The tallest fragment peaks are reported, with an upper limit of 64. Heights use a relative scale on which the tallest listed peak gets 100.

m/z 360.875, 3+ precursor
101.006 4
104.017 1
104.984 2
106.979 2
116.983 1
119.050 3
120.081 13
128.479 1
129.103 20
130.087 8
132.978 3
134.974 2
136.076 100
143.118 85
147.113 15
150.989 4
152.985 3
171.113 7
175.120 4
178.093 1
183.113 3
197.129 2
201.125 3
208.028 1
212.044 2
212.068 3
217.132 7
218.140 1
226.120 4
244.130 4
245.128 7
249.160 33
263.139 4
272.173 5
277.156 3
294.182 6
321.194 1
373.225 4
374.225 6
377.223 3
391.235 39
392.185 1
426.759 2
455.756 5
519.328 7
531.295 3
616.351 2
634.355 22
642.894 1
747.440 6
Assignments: 147.113: y_1, 294.182: y_2, 391.235: y_3, 519.328: y_4, 634.355: y_5, 747.440: y_6, 374.225: y_6(2+), 455.756: y_7(2+), 171.113: b_2, 129.103: y_1-H2O, 130.087: y_1-NH3, 277.156: y_2-NH3, 373.225: y_3-H2O, 616.351: y_5-H2O, 143.118: a_2, 217.132: int PF-CO, 244.130: int DK, 245.128: int PF, 392.185: int YID, 120.081: imm. F, 136.076: imm. Y
Top hit: GLYIDKPFK
Confidence: confident, 99%
Mods: none; Calculated mass: 1079.6015 Da; Intensity explained: 78%; Cleavages seen: 7 of 8; Protein's organism: Bacillus subtilis; Observed mass: 1079.603 Da; Residues the ladder does not order: G1-L2

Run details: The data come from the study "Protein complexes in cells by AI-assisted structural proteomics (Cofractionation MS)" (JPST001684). The sample originates from Bacillus subtilis subsp. subtilis str. 168. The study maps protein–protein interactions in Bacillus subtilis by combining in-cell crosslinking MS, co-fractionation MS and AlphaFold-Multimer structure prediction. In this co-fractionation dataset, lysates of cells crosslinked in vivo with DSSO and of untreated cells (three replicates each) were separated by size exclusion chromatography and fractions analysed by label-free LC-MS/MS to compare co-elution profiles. The sample: strain: 168. Digested with trypsin. Instrument used: Q Exactive.